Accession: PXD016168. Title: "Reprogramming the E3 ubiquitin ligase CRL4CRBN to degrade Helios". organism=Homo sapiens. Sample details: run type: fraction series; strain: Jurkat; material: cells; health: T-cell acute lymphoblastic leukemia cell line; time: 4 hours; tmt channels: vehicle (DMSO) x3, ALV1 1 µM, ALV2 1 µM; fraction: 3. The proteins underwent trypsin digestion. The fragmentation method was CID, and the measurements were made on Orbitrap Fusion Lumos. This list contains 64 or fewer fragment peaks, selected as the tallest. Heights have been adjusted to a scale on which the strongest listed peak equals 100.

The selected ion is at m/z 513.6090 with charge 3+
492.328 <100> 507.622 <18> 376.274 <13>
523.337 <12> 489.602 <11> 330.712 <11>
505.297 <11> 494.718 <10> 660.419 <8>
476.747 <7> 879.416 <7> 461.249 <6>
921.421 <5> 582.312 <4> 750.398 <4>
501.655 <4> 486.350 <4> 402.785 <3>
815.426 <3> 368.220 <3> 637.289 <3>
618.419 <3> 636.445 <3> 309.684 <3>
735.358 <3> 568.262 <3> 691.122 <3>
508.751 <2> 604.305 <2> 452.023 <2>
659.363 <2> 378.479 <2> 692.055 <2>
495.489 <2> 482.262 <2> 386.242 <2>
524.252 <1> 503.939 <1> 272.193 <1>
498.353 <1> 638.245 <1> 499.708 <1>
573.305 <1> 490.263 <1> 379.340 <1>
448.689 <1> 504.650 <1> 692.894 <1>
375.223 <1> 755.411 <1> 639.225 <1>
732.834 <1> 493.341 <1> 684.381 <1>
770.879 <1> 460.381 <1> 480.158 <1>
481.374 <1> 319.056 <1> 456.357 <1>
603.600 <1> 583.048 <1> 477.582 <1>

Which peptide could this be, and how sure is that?
(tmt)-EMM(ox)LEHFK(tmt)
Match probability: 0.90
Close rivals: (tmt)-EM(ox)MLEHFK(tmt) 0.05

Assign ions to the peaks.
330.712 [y3^2], 376.274 [y1], 386.242 [y4-H2O^2], 490.263 [b2], 507.622 [prec-H2O^3], 508.751 [b6^2], 523.337 [y2], 573.305 [b3-CH4SO], 582.312 [y7-NH3^2], 637.289 [b3], 660.419 [y3], 750.398 [b4], 815.426 [b5-CH4SO], 879.416 [b5]

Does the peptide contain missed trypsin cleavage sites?
Zero.